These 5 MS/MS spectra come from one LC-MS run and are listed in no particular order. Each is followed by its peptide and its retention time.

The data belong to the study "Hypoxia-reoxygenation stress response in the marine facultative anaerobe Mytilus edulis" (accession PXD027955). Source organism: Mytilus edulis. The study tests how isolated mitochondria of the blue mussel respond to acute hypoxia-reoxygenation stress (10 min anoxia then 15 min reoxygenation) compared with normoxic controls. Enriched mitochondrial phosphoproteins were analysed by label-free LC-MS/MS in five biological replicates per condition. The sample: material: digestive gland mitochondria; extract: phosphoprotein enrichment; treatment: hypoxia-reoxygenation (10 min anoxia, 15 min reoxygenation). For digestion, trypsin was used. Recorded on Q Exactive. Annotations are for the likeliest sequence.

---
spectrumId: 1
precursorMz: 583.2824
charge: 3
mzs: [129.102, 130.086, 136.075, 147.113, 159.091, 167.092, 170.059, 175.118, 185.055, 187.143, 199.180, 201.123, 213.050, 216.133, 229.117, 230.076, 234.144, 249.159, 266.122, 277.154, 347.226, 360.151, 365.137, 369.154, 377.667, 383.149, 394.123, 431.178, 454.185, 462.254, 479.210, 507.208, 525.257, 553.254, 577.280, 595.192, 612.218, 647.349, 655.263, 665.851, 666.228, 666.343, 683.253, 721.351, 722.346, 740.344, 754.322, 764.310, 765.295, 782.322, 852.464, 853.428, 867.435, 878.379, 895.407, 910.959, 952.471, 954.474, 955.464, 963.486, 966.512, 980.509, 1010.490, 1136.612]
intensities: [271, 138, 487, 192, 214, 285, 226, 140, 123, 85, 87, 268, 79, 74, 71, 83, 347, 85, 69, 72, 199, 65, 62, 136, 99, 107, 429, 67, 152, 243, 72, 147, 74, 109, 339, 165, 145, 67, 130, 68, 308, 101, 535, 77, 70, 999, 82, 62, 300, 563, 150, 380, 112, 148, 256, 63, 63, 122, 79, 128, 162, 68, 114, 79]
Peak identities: y1 (147.113), y2 (234.144), y3 (347.226), y4 (462.254), y5 (577.280), y6 (740.344), y7 (853.428), y8 (966.512), y10 (1136.612), y11²⁺ (665.851), b2 (230.076), b5 (612.218), b6 (683.253), b7 (782.322), b8 (895.407), y1-H2O (129.102), y1-NH3 (130.086), y2-H2O (216.133), b2-NH3 (213.050), b5-NH3 (595.192), b6-NH3 (666.228), b7-H2O (764.310), b7-NH3 (765.295), b7-NH3²⁺ (383.149), b8-NH3 (878.379), a6 (655.263), internal LS (201.123), internal DL (229.117), internal IY-CO (249.159), internal H(+57.02)A (266.122), internal IY (277.154), internal YDD (394.123), internal DDLS (431.178), internal GMH(+57.02)A (454.185), internal IYDD (507.208), imm Y (136.075)
Suggested sequence: DNGMH(+57.02)AVIIYDDLSK
ID confidence: 0.90
tR = 92.5 min

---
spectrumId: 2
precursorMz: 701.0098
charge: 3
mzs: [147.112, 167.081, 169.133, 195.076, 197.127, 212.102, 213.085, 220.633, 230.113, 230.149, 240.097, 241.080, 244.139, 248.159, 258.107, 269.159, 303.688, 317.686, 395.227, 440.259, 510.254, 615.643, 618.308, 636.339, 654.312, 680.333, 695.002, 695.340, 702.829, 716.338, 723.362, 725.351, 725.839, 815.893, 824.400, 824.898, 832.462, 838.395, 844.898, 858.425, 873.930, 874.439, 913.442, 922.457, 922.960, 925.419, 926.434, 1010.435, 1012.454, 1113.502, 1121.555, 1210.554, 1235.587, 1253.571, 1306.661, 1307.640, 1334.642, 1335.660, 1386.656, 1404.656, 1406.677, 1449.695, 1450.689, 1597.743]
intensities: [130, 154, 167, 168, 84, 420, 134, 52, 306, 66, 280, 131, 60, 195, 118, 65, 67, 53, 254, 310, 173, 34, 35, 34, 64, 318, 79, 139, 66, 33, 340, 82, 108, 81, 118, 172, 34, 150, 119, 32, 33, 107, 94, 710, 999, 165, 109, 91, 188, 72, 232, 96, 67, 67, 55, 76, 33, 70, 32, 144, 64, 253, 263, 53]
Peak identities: y1 (147.112), y2 (248.159), y3 (395.227), y4 (510.254), y7 (723.362), y8 (838.395), y9 (925.419), y10 (1012.454), y11 (1113.502), y12 (1210.554), y13²⁺ (654.312), y14 (1404.656), y14²⁺ (702.829), y16²⁺ (824.400), y17²⁺ (873.930), y18²⁺ (922.457), b2 (258.107), y2-H2O (230.149), y14-H2O (1386.656), y16-NH3²⁺ (815.893), y18-H2O²⁺ (913.442), b2-H2O (240.097), b2-NH3 (241.080), b6-NH3 (680.333), b8-NH3 (874.439), b17-H2O²⁺ (844.898), a2 (230.113), precursor-H2O³⁺ (695.002), precursor-NH3³⁺ (695.340), internal PV-CO (169.133), internal PV (197.127), internal SR (244.139), internal PVSR (440.259), y16²⁺+i (824.898), y18²⁺+i (922.960)
Suggested sequence: QEPVSRPPPTSSN(+0.98)GGVDFTK
ID confidence: 0.99
tR = 56.2 min

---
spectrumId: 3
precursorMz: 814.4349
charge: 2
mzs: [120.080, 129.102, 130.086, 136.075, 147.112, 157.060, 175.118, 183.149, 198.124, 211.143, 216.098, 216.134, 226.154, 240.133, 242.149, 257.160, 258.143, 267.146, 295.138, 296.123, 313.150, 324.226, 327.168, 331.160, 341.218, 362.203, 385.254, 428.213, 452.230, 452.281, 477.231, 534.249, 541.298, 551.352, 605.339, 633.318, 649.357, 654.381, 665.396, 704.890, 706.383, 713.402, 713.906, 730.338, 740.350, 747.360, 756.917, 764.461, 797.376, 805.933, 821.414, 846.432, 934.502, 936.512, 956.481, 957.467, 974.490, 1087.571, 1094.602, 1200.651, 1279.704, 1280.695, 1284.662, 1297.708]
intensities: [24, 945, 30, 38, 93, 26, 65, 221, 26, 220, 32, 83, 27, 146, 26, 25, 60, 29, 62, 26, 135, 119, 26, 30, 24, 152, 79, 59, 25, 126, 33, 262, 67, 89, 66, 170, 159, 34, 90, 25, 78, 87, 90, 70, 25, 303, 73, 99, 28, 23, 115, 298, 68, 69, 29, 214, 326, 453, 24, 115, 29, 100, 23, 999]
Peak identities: y1 (147.112), y3 (362.203), y4 (477.231), y5 (534.249), y6 (633.318), y7 (747.360), y8 (846.432), y9 (974.490), y10 (1087.571), y11 (1200.651), y12 (1297.708), y12²⁺ (649.357), y13²⁺ (713.402), y14²⁺ (756.917), b3 (331.160), b4 (428.213), b5 (541.298), b6 (654.381), b10 (1094.602), y1-H2O (129.102), y1-NH3 (130.086), y2-H2O (257.160), y2-NH3 (258.143), y7-NH3 (730.338), y9-H2O (956.481), y9-NH3 (957.467), y12-H2O (1279.704), y12-NH3 (1280.695), y13-NH3²⁺ (704.890), b3-H2O (313.150), precursor-NH3²⁺ (805.933), internal PI-CO (183.149), internal SK-H2O (198.124), internal PI (211.143), internal SQ (216.098), internal SK (216.134), internal KP (226.154), internal IQ (242.149), internal PII (324.226), internal IQV (341.218), internal PIIQV (551.352), internal PIIQVN (665.396), y13²⁺+i (713.906)
Suggested sequence: N(+0.98)SKPIIQVNVGDSQK
ID confidence: 0.98
tR = 63.8 min

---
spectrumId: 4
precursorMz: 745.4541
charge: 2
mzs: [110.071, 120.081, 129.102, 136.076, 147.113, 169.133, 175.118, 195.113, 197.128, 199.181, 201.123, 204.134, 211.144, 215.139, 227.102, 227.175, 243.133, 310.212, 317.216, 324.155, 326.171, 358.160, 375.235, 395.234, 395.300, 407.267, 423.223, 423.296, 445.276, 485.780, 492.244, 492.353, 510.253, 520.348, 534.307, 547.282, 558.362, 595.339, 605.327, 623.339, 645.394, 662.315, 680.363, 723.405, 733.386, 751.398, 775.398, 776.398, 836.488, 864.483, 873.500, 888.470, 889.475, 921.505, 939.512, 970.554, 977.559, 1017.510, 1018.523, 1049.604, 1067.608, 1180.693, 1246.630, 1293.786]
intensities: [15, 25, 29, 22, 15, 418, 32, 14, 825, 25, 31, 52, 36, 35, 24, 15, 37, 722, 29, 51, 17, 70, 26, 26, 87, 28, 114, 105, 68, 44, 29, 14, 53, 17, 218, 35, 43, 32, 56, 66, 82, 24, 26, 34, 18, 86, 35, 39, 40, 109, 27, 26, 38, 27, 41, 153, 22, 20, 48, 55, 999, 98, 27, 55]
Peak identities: y1 (147.113), y2 (204.134), y3 (317.216), y5 (445.276), y6 (558.362), y7 (645.394), y9 (873.500), y10 (970.554), y10²⁺ (485.780), y11 (1067.608), y11²⁺ (534.307), y12 (1180.693), y13 (1293.786), b2 (197.128), b3 (310.212), b4 (423.296), b5 (520.348), y1-H2O (129.102), y11-H2O (1049.604), a2 (169.133), a4 (395.300), a5 (492.353), internal PP (195.113), internal IL-CO (199.181), internal SI (201.123), internal LP (211.144), internal PE (227.102), internal IL (227.175), internal PPE (324.155), internal PEV (326.171), internal PPEV (423.223), internal PPEVS (510.253), internal PPEVSI (623.339)
Suggested sequence: PVILPPEVSIGALGK
ID confidence: 0.99
tR = 110.8 min

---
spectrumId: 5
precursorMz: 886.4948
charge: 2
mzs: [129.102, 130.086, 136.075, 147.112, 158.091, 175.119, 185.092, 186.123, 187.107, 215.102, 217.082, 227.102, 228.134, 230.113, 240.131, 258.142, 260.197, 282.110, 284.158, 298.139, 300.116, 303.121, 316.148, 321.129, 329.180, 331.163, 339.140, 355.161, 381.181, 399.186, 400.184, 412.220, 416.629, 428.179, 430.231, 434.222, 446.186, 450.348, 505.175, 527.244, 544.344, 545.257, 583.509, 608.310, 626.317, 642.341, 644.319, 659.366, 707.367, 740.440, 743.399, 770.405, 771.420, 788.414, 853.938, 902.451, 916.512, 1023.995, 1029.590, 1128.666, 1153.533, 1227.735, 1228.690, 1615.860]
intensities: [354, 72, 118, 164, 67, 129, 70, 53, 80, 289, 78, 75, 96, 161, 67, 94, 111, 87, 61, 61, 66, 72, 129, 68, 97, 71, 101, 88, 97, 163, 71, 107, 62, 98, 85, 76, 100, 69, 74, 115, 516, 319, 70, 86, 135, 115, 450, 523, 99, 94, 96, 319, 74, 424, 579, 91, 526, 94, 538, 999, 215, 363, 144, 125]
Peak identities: y1 (147.112), y2 (260.197), y5 (544.344), y6 (659.366), y7 (788.414), y8 (916.512), y9 (1029.590), y10 (1128.666), y11 (1227.735), b2 (215.102), b3 (316.148), b5 (545.257), b6 (644.319), b7 (743.399), y1-H2O (129.102), y1-NH3 (130.086), y6-NH3 (642.341), y7-H2O (770.405), b3-H2O (298.139), b4-H2O (399.186), b5-H2O (527.244), b6-H2O (626.317), a2 (187.107), internal DT (217.082), internal QV (228.134), internal TQ (230.113), internal KE (258.142), internal TQV (329.180), internal TTQ (331.163), internal N(+0.98)GVQ (400.184), internal TTQV (430.231), internal DTTQ (446.186)
Suggested sequence: VDTTQVVLKEN(+0.98)GVQLK
ID confidence: 0.98
tR = 75.5 min